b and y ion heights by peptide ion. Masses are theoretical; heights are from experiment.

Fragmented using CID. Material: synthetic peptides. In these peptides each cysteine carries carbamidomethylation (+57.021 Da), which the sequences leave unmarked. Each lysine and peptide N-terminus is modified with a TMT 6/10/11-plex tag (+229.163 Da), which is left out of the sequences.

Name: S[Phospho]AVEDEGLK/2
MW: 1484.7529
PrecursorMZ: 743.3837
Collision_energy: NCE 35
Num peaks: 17
376.276 25 y1
397.169 20 b1
468.206 3 b2
489.360 8 y2
545.303 2 y8 2+
546.381 49 y3
567.274 21 b3
675.424 100 y4
696.317 49 b4
790.451 37 y5
811.344 60 b5
919.493 41 y6
940.386 20 b6
997.408 3 b7
1018.562 20 y7
1089.599 39 y8
1110.492 12 b8

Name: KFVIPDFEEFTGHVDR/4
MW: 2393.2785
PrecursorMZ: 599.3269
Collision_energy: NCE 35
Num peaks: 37
175.119 3 y1
263.640 5 y4 2+
290.146 3 y2
292.151 4 y5 2+
294.218 1 b1 2+
342.675 7 y6 2+
367.752 3 b2 2+
389.214 9 y3
416.209 13 y7 2+
417.286 17 b3 2+
473.828 31 b4 2+
480.730 4 y8 2+
522.354 2 b5 2+
526.273 13 y4
545.252 2 y9 2+
579.868 57 b6 2+
583.295 36 y5
587.428 1 b1
618.786 6 y10 2+
653.402 41 b7 2+
669.364 8 b13 3+
684.342 33 y6
702.387 6 b14 3+
717.924 71 b8 2+
724.826 5 y12 2+
734.497 5 b2
740.730 32 b15 3+
781.368 7 y13 2+
782.445 100 b9 2+
831.411 17 y7
833.565 3 b3
855.979 8 b10 2+
906.503 4 b11 2+
935.014 5 b12 2+
946.649 9 b4
960.453 8 y8
1089.496 1 y9

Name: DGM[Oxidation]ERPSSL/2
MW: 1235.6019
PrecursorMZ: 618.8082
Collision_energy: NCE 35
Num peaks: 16
219.134 1 y2
344.685 5 y6 2+
345.197 100 b1
402.219 2 b2
403.219 11 y4
418.203 17 y7 2+
509.745 4 b7 2+
549.254 3 b3
553.261 13 b8 2+
559.320 17 y5
678.297 10 b4
688.362 3 y6
834.398 3 b5
835.398 2 y7
892.419 80 y8
1018.482 2 b7

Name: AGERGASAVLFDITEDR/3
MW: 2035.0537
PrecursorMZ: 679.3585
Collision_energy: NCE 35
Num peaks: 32
290.146 12 y2
322.190 3 b4 2+
386.219 1 b6 2+
429.735 2 b7 2+
448.211 6 y7 2+
465.254 1 b8 2+
487.271 4 b3
504.753 3 y8 2+
514.788 16 b9 2+
520.236 3 y4
571.330 20 b10 2+
633.320 36 y5
643.372 9 b4
644.864 13 b11 2+
668.841 6 y12 2+
702.378 100 b12 2+
748.347 8 y6
758.920 9 b13 2+
771.431 2 b6
775.402 6 y14 2+
809.444 5 b14 2+
839.923 2 y15 2+
868.434 4 y16 2+
873.965 17 b15 2+
895.416 12 y7
929.500 3 b8
931.478 49 b16 2+
1008.500 8 y8
1028.569 4 b9
1107.568 2 y9
1141.653 3 b10
1393.696 1 y13

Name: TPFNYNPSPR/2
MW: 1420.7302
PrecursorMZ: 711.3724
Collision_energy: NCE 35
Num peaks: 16
272.172 2 y2
331.218 27 b1
359.204 1 y3
456.257 11 y4
546.267 3 y9 2+
570.299 4 y5
575.339 3 b3
689.382 52 b4
733.363 6 y6
847.406 5 y7
852.445 7 b5
966.488 21 b6
994.474 4 y8
1091.527 100 y9
1150.573 11 b8
1247.626 2 b9

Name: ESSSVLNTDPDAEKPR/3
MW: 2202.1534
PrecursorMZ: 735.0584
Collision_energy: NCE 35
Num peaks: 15
315.218 5 y3 2+
521.298 100 y7 2+
620.309 2 b4
629.430 2 y3
686.357 1 y10 2+
719.377 5 b5
829.509 1 y5
832.461 4 b6
922.981 1 y15 2+
946.504 2 b7
966.502 1 b14 2+
1015.028 1 b15 2+
1041.589 5 y7
1162.579 33 b9
1374.659 3 b11

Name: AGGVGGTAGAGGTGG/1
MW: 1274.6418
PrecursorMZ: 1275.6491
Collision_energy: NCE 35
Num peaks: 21
358.229 3 b2
415.250 19 b3
476.210 3 y7
514.319 36 b4
547.247 4 y8
571.340 27 b5
628.362 25 b6
648.295 1 y9
705.316 1 y10
729.409 64 b7
762.338 5 y11
800.446 73 b8
857.468 88 b9
861.406 3 y12
918.428 4 y13
928.505 100 b10
975.449 14 y14
985.526 55 b11
1042.548 49 b12
1143.596 62 b13
1200.617 33 b14

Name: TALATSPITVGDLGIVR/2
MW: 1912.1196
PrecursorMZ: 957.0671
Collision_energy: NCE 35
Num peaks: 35
331.218 12 b1
387.271 1 y3
402.255 27 b2
414.751 1 y8 2+
444.293 4 y4
515.339 42 b3
557.377 100 y5
570.343 6 y11 2+
586.376 43 b4
672.404 4 y6
687.424 32 b5
699.901 8 y14 2+
729.425 19 y7
756.443 25 y15 2+
774.456 42 b6
791.962 2 y16 2+
828.494 8 y8
871.509 2 b7
929.541 16 y9
984.593 14 b8
1042.625 4 y10
1085.640 8 b9
1139.678 67 y11
1184.709 9 b10
1226.710 40 y12
1241.730 4 b11
1327.758 46 y13
1356.757 59 b12
1398.795 42 y14
1469.841 4 b13
1511.879 22 y15
1526.863 2 b14
1582.916 15 y16
1639.947 3 b15
1739.015 9 b16